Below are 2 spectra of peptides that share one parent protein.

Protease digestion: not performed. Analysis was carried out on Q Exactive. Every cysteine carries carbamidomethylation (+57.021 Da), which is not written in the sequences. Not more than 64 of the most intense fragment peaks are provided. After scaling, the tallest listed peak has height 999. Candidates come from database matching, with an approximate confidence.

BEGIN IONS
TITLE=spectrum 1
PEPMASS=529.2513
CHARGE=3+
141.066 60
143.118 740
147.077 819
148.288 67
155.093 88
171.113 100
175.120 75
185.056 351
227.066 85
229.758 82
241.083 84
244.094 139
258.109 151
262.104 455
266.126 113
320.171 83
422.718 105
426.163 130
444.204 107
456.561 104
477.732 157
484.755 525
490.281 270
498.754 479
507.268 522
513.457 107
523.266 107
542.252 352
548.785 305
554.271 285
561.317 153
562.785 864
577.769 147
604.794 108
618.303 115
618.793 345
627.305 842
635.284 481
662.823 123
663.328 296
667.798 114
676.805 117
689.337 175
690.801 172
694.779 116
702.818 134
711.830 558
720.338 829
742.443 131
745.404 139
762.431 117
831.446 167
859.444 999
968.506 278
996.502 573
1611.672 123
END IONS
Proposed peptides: {"AVYRAPSNHQEADQ": "99%"}
Annotation:
a2	143.118
y1	147.077
b2	171.113
y2-H2O	244.094
int(QE)	258.109
y2	262.104
int(HQ)	266.126
int(YR)	320.171
b4	490.281
b9(2+)	498.754
b10-NH3(2+)	554.271
b5	561.317
b10(2+)	562.785
b11-H2O(2+)	618.303
b11-NH3(2+)	618.793
b11(2+)	627.305
b12(2+)	662.823
b13-NH3(2+)	711.830
b13(2+)	720.338
b7	745.404
a8	831.446
b8	859.444
a9	968.506
b9	996.502

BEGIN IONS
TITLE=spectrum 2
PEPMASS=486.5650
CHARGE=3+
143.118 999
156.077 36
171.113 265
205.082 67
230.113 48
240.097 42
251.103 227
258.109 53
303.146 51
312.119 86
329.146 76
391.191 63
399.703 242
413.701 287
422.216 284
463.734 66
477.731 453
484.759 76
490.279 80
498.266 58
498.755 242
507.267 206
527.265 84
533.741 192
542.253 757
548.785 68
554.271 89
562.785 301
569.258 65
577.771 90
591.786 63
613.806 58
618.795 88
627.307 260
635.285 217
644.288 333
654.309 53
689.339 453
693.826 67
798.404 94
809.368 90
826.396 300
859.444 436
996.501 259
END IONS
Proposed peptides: {"AVYRAPSNHQEAD": "99%"}
Annotation:
a2	143.118
b2	171.113
y2	205.082
int(QE-CO)	230.113
int(QE-H2O)	240.097
int(QE)	258.109
int(QEA)	329.146
b4	490.279
b9(2+)	498.755
b10-NH3(2+)	554.271
b10(2+)	562.785
b11-NH3(2+)	618.795
b11(2+)	627.307
y11-H2O(2+)	635.285
y11(2+)	644.288
b12-NH3(2+)	654.309
y12(2+)	693.826
b8	859.444
b9	996.501

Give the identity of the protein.
Equilibrative nucleoside transporter 3 (Slc29a3, Q99P65, Mus musculus).

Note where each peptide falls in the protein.
AVYRAPSNHQEAD (15-27), AVYRAPSNHQEADQ (15-28).

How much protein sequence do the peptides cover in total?
The sequence coverage is 14 of 475 residues, equal to 3%.